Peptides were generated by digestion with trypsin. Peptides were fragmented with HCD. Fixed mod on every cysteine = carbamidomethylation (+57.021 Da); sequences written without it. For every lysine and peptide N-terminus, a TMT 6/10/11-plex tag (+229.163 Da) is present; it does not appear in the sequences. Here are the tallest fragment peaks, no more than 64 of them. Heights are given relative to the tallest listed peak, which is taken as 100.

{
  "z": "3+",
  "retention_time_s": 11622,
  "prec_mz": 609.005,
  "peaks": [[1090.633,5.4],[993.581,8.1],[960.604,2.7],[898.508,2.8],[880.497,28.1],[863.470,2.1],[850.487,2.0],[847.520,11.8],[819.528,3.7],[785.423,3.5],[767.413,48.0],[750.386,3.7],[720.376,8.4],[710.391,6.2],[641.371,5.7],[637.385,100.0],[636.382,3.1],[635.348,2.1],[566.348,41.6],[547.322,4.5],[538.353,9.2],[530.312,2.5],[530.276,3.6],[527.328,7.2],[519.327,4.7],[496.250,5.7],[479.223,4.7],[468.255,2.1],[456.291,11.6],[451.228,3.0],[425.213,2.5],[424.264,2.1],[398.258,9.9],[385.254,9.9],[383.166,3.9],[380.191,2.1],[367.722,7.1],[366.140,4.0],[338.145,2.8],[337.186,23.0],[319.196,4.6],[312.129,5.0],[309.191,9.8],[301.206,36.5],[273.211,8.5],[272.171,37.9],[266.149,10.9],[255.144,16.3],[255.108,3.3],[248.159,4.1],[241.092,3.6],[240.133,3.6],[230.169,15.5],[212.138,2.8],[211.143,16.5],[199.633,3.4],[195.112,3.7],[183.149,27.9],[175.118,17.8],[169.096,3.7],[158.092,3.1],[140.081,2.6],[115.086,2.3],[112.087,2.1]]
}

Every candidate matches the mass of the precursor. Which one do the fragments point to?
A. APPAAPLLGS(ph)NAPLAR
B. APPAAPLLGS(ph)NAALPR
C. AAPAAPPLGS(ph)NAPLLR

Final answer: B, APPAAPLLGS(ph)NAALPR.

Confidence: 0.99
Ions assigned:
ion	m/z
immonium R-NH3	112.087
y1-NH3	158.092
int. PA	169.096
y1	175.118
int. PL-CO	183.149
int. PP	195.112
int. PL	211.143
cleaved tag	230.169
int. PAA	240.133
y2-NH3	255.144
int. PPA	266.149
y2	272.171
a1	273.211
b1	301.206
int. PPAA	337.186
y3	385.254
b2	398.258
y4	456.291
y5	527.328
a4	538.353
int. PPAAPL	547.322
b4	566.348
b5	637.385
y6	641.371
y7-H3PO4	710.391
y8-H3PO4	767.413
a7	819.528
b7	847.520
y9-H3PO4	880.497
b8	960.604
y10-H3PO4	993.581
y11-H3PO4	1090.633